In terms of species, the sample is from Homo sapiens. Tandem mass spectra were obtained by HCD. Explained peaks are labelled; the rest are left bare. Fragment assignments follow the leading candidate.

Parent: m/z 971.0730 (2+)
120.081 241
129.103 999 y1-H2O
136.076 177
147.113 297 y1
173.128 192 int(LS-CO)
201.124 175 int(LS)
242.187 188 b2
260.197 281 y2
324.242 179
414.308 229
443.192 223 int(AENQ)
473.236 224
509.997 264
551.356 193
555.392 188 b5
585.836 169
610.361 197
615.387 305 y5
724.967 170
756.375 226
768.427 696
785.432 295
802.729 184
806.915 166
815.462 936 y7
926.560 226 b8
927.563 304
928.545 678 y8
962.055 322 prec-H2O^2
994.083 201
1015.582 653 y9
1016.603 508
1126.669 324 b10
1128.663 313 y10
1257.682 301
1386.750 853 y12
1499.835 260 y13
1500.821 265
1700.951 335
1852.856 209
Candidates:
  KLSLLEELSLAENQLLK, probability 0.99
Chemical formula: C87H153N21O28 | Calculated monoisotopic mass: 1940.1194 Da | Precursor mass error: +6.2 ppm | Matched intensity: 56% | Cleavages seen: 10 of 16 | Source protein: Mimecan (OGN, P20774) | Location: 165-181 | Protein's organism: Homo sapiens | Precursor neutral mass: 1940.131 Da